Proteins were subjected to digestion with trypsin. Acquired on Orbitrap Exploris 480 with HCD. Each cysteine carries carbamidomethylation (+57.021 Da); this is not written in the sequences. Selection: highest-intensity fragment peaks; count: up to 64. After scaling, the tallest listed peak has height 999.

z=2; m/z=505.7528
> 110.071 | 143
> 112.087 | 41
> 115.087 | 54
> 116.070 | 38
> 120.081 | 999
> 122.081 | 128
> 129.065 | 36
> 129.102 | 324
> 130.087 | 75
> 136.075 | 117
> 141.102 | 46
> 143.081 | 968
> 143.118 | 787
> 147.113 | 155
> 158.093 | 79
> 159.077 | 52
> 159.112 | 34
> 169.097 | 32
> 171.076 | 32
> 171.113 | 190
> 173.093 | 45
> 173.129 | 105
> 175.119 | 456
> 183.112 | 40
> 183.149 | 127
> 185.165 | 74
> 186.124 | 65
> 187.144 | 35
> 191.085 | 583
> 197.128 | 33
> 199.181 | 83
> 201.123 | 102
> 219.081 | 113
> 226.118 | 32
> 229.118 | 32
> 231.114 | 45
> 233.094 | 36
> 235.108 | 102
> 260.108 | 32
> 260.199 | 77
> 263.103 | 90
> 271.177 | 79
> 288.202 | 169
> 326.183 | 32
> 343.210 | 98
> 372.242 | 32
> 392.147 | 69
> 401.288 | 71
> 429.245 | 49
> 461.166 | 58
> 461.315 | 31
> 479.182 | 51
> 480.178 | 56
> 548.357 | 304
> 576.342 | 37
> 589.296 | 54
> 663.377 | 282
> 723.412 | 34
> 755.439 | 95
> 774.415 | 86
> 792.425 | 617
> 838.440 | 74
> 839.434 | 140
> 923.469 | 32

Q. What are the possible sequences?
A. SMEDFLIR
Est. probability: 99%

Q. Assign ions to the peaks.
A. 175.12 = y1 | 288.20 = y2 | 401.29 = y3 | 548.36 = y4 | 663.38 = y5 | 792.43 = y6 | 923.47 = y7 | 219.08 = b2 | 158.09 = y1-NH3 | 271.18 = y2-NH3 | 774.42 = y6-H2O | 191.09 = a2 | 235.11 = internal-DF-CO | 263.10 = internal-DF | 392.15 = internal-EDF | 112.09 = immonium R-NH3 | 120.08 = immonium F

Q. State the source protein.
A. Histone-like nucleoid-structuring protein HNS-like: transcriptional regulator (stpA, Q1LH27), residues 95 to 102.

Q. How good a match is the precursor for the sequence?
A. The computed m/z is 505.7524; the error is therefore +0.8 ppm.